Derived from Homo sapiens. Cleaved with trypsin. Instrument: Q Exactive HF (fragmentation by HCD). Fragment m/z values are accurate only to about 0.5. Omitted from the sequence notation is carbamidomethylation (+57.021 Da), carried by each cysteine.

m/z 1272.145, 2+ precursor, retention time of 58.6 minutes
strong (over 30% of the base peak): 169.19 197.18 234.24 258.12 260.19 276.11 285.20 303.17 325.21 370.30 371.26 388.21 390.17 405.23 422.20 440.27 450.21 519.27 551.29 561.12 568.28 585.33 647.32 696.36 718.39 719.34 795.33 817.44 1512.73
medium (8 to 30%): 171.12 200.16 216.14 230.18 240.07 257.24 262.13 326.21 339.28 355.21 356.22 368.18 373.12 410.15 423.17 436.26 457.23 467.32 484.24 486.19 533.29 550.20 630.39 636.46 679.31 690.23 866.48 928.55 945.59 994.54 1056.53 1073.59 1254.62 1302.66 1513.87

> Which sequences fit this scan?
  STNFQEPVQPLTQQQVAQMQLK, probability 99%

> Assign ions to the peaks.
| m/z | ion |
|---|---|
| 718.39 | y_6 |
| 519.27 | y_4 |
| 450.21 | b_4 |
| 303.17 | b_3 |
| 260.19 | y_2 |
| 388.21 | y_3 |
| 422.20 | a_4 |
| 647.32 | y_5 |
| 371.26 | y_3-17 |
| 817.44 | y_7 |
| 561.12 | b_5-17 |
| 719.34 | y_6 M+1 |
| 370.30 | y_3-18 |
| 1512.73 | y_13 |
| 285.20 | b_3-18 |
| 679.31 | a_6 |
| 945.59 | y_8 |
| 550.20 | a_5 |
| 690.23 | b_6-17 |
| 1302.66 | y_11 |
| 171.12 | b_2-18 |
| 928.55 | y_8-17 |
| 1056.53 | y_9-17 |
| 1513.87 | y_13 M+1 |
| 1073.59 | y_9 |
| 630.39 | y_5-17 |

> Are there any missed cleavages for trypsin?
No missed sites.

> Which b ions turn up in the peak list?
b3 and b4.